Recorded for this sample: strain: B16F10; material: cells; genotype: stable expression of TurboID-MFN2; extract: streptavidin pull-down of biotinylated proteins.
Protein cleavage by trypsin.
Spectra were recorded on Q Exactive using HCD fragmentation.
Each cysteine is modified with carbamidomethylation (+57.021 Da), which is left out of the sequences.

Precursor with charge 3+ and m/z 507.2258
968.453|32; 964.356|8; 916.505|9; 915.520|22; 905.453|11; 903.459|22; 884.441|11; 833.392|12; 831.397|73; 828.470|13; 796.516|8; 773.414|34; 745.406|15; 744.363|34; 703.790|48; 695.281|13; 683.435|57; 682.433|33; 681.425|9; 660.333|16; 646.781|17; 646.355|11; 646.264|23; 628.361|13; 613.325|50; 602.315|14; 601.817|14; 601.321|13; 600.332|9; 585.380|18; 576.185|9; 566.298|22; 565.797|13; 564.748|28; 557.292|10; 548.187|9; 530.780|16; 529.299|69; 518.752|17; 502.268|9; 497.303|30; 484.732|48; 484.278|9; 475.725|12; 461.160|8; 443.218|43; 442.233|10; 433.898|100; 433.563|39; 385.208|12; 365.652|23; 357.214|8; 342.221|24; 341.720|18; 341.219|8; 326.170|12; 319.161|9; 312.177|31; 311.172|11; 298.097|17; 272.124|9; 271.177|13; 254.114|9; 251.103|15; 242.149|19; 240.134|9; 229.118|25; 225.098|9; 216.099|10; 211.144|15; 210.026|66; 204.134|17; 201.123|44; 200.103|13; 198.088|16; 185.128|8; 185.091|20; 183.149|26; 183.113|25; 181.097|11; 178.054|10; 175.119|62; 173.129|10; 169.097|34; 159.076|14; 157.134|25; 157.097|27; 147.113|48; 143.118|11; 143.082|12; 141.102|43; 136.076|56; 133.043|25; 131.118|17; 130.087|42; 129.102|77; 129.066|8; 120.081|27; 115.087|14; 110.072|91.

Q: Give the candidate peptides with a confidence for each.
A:
1) LDYCHSMGIMHR	0.99

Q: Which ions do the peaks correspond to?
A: 110.072 [imm(H)]; 133.043 [imm(C(cam))]; 136.076 [imm(Y)]; 175.119 [y1]; 201.123 [a2]; 229.118 [b2]; 312.177 [y2]; 443.218 [y3]; 461.160 [int(YCH)]; 475.725 [y8-H2O²⁺]; 484.732 [y8²⁺]; 564.748 [y9²⁺]; 576.185 [int(DYCH)]; 613.325 [y5]; 695.281 [y11-NH3²⁺]; 703.790 [y11²⁺]; 744.363 [y6]; 831.397 [y7]; 964.356 [b8]; 968.453 [y8]

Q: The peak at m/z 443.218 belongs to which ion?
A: The annotation at m/z 443.218 is y3, which stands for the last 3 residues (MHR), charge 1+.

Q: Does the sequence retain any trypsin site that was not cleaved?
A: No site was missed.

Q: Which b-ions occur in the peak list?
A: b2 and b8.

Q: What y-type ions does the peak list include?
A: y1, y2, y3, y5, y6, y7, y8, y9 and y11.